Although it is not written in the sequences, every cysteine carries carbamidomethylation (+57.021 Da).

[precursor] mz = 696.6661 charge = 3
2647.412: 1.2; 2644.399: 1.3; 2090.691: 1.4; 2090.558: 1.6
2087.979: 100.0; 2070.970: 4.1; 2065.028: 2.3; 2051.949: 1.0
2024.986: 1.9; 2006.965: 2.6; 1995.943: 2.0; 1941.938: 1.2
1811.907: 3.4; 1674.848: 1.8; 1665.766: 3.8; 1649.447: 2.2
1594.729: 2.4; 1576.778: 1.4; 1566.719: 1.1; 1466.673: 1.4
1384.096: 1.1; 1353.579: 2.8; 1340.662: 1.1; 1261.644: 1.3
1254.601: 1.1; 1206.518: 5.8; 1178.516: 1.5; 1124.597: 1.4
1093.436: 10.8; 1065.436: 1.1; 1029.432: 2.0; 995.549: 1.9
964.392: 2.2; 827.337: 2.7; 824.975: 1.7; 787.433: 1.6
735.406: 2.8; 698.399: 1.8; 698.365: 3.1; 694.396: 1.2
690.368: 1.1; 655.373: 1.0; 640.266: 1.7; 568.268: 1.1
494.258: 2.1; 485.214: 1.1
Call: M(ox)EHVQADHELFLQAFEK - highly likely, 95%
Elemental formula: C93H138N24O29S
Bond coverage: 10 of 16
Source protein: Polycomb protein Suz12 (Suz12, Q80U70)
Taxon: Mus musculus
Matched peaks: 2087.979 = precursor, 1093.436 = b9, 1206.518 = b10, 1665.766 = b14, 1811.907 = y15, 1353.579 = b11, 735.406 = y6, 827.337 = b7, 1594.729 = b13, 964.392 = b8, 494.258 = y4, 1029.432 = b9-64, 995.549 = y8, 1674.848 = y14, 1178.516 = a10, 1466.673 = b12, 1124.597 = y9, 1261.644 = y10, 1065.436 = a9

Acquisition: Species of origin: Mus musculus. Experimental condition: treatment: proximity-dependent biotinylation of Lima1 interactors; extract: anti-biotin antibody enrichment of biotinylated peptides. Protease for the digest: trypsin. MS instrument: timsTOF Pro. The peak lists were processed by MaxQuant, which moves fragments of known charge to their 1+ m/z.